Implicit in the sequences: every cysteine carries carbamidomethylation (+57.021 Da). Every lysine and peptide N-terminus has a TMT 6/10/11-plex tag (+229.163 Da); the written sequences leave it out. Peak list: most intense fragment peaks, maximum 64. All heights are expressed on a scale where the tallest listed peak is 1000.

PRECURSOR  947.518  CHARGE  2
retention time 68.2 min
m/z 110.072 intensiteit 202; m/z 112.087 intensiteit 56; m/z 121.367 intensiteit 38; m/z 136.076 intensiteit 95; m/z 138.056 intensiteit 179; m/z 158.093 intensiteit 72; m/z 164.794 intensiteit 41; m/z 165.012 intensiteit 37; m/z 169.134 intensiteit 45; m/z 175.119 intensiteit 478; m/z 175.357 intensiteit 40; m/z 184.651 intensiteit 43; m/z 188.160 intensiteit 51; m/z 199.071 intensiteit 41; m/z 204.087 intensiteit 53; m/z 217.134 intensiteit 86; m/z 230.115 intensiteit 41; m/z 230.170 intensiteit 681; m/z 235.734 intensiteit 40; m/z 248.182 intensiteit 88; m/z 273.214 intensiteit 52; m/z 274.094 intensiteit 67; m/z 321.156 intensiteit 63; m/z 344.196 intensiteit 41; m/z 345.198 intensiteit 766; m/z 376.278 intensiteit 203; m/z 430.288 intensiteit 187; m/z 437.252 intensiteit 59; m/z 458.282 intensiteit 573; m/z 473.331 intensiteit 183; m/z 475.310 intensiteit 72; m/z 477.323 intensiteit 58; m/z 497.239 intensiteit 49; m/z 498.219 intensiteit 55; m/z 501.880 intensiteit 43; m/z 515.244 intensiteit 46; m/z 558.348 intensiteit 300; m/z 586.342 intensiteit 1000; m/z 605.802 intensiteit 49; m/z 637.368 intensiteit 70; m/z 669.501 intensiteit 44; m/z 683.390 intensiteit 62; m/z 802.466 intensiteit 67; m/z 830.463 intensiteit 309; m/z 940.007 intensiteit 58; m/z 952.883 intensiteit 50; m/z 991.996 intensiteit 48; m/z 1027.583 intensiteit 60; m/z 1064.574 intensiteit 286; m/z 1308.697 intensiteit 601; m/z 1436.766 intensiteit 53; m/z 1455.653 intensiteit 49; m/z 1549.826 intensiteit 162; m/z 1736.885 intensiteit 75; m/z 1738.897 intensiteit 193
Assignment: DLQPFPTTQSLVYR
Assignment confidence: confident
Elemental formula: C84[13C]4H137N20[15N]O25; Theoretical neutral mass: 1893.0199 Da; Explained intensity: 69%; Backbone bonds with an ion: 8 of 13; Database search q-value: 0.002; Residues whose order the peaks leave open: P6-Q9, S10-L11, V12-Y13
Marked peaks:
586.34 → b3
345.20 → b1
230.17 → tag ion
1308.70 → y11
458.28 → b2
175.12 → y1
830.46 → b5
558.35 → a3
1064.57 → y9
430.29 → a2
136.08 → immonium Y
158.09 → y1-NH3
637.37 → y5
802.47 → a5
321.16 → y2-NH3
683.39 → b4
437.25 → y3
112.09 → immonium R-NH3
1436.77 → y12
515.24 → internal PTTQS
230.12 → internal TQ

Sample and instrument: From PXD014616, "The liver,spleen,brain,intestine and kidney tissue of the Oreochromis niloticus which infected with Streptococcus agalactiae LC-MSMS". The biological material was derived from Oreochromis niloticus niloticus. Nile tilapia were infected with a virulent Streptococcus agalactiae strain (HN016) or its attenuated passage-derived strain (YM001), alongside uninfected controls, to study how the pathogen causes acute meningitis. Host tissues were analysed by TMT-labelled quantitative proteomics with high-pH peptide fractionation. Sample conditions: fraction: 5. Digested with trypsin. Instrument: Q Exactive (fragmentation by HCD).